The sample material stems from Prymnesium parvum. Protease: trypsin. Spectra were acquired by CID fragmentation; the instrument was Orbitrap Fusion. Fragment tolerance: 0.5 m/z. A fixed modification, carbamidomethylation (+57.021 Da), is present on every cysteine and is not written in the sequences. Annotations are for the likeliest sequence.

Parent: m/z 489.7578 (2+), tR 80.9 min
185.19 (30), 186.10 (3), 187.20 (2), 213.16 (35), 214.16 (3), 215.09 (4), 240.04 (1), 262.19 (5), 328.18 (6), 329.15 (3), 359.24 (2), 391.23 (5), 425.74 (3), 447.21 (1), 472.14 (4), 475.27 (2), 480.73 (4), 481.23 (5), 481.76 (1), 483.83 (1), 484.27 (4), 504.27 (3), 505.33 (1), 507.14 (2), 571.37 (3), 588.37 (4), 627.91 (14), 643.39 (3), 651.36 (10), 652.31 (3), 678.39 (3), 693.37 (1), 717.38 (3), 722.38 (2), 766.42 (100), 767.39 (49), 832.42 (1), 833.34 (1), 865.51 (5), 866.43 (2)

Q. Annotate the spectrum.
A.
  262.19 y2
  391.23 y3
  504.27 y4
  651.36 y5
  766.42 y6
  865.51 y7
  213.16 b2
  328.18 b3
  475.27 b4
  588.37 b5
  717.38 b6
  832.42 b7
  571.37 b5-NH3
  185.19 a2
  505.33 y4+i
  652.31 y5+i
  767.39 y6+i
  866.43 y7+i

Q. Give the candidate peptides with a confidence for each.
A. LVDFLEDK
Conf.: 99%

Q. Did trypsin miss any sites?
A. Zero missed sites.

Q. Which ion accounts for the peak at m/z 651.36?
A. The peak at m/z 651.36 belongs to y5, i.e. the last 5 residues (FLEDK), charge 1+.

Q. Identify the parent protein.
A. RNA helicase (AB1Y20_017704, A0AB34JP82), residues 234 to 241.

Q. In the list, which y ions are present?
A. y2, y3, y4, y5, y6 and y7.